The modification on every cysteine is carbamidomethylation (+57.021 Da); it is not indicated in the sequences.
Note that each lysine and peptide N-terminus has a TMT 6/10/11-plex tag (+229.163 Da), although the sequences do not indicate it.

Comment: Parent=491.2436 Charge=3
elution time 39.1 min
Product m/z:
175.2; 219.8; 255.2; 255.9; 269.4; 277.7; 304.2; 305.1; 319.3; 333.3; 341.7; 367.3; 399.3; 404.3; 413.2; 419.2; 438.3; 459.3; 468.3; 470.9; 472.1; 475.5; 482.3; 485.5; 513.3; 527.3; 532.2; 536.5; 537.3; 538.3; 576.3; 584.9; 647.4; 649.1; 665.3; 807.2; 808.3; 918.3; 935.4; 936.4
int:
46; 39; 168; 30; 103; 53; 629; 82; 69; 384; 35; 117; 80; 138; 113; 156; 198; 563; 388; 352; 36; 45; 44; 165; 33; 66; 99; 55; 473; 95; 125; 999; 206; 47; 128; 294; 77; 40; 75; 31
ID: HAVQCDIDER
Confidence in the match: firm
Other possibilities: n/a
Formula: C57[13C]4H99N18[15N]O21S
Error: +0.1 ppm
Backbone bonds with an ion: 9 of 9
Protein's organism: Paratrimastix pyriformis
Identified fragments:
ion	m/z
y1	175.2
y2	304.2
y3	419.2
y4	532.2
y6	807.2
y7	935.4
y7++	468.3
b1	367.3
b2	438.3
b2++	219.8
b3	537.3
b3++	269.4
b4	665.3
b4++	333.3
b5++	413.2
b6++	470.9
b7++	527.3
b8++	584.9
y7-NH3	918.3
y7-H2O++	459.3
y6++ or b5-H2O++	404.3
y5 or b4-H2O	647.4
prec-H2O+++	485.5
b3 iso1	538.3
y6 iso1	808.3
y7 iso1	936.4

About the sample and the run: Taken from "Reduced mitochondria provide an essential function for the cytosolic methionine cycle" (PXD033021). Sample origin: Paratrimastix pyriformis. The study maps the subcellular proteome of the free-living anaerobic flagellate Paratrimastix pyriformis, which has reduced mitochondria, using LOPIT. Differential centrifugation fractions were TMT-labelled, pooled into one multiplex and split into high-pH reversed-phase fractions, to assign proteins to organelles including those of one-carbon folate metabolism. Sample conditions: material: cells; tmt channels: differential centrifugation subcellular fractions (LOPIT). The digesting enzyme was trypsin. Mass spectrometer: Orbitrap Fusion. Fragmentation method: CID. The fragment scans are low resolution (about ±0.5 m/z).